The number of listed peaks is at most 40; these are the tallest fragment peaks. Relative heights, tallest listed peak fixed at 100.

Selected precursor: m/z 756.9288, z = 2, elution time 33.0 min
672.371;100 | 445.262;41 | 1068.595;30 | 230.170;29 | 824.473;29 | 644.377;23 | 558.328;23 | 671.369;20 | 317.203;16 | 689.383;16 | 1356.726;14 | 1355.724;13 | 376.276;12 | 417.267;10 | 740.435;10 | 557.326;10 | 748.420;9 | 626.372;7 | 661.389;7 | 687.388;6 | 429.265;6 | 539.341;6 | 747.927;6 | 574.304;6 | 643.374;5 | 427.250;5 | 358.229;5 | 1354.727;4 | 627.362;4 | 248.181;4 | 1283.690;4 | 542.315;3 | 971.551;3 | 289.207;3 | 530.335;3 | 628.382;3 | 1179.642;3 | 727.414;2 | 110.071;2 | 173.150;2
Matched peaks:
- 376.28: y(1) +K(tmt)
- 539.34: y(2) +Y
- 626.37: y(3) +S
- 727.41: y(4) +T
- 824.47: y(5) +P
- 971.55: y(6) +F
- 1068.60: y(7) +P
- 317.20: b(1) +(tmt)-S
- 445.26: b(2) +Q
- 542.32: b(3) +P
- 689.38: b(4) +F
- 427.25: b(2)-18
- 671.37: b(4)-18
- 289.21: a(1)
- 417.27: a(2)
- 661.39: a(4)
- 747.93: parent-18^2
- 748.42: parent-17^2
- 230.17: tag ion
Matches:
- (tmt)-SQPFPTSYK(tmt) - 99%
Modified residues: a TMT 6/10/11-plex tag on the N-terminus and a TMT 6/10/11-plex tag on K9; Molecular formula: C65[13C]8H111N13[15N]2O19; Calculated mass: 1511.8390 Da; Precursor error: +2.7 ppm; Matched intensity: 51%; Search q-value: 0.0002; Protein: Galactocerebrosidase (Galc, G3V6H1)

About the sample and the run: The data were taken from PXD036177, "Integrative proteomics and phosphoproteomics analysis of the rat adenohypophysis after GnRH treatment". Sample from Rattus norvegicus. The sample: material: adenohypophysis; multiplexed conditions: negative control and GnRH (gonadorelin) treated. Protease for the digest: trypsin. Spectra from Q Exactive HF, fragmentation method HCD.